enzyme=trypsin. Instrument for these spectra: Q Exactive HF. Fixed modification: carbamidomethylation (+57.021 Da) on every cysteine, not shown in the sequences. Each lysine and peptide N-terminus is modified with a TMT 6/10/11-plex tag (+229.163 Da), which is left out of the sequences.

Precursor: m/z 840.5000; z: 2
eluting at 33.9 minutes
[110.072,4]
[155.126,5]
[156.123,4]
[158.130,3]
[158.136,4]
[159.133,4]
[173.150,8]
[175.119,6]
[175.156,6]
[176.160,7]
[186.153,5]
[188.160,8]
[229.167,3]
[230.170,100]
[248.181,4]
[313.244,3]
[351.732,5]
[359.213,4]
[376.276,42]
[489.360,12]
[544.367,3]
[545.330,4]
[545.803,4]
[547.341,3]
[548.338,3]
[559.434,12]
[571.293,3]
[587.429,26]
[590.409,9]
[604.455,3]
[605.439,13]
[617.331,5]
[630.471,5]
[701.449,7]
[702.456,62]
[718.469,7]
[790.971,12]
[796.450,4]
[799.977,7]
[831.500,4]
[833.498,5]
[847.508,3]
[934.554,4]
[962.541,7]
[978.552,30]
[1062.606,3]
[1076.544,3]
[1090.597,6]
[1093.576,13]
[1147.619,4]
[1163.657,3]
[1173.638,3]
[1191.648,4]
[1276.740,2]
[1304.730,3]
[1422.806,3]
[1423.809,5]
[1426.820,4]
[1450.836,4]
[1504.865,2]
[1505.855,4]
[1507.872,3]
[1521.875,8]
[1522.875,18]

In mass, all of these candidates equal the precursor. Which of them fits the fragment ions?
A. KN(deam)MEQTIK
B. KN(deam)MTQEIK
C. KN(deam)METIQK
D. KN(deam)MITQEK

The peptide is KN(deam)MEQTIK (A). Matching b and y ions: 15 for A, 12 for B, 10 for C and 8 for D.

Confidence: 0.90
Peak identities:
376.276: y1
489.360: y2
590.409: y3
718.469: y4
847.508: y5
978.552: y6
1093.576: y7
587.429: b1
702.456: b2
833.498: b3
962.541: b4
1090.597: b5
545.803: b5++
1191.648: b6
1304.730: b7
1076.544: y7-NH3
1173.638: b6-H2O
559.434: a1
1062.606: a5
1163.657: a6
1276.740: a7
831.500: parent-H2O++
230.170: whole tag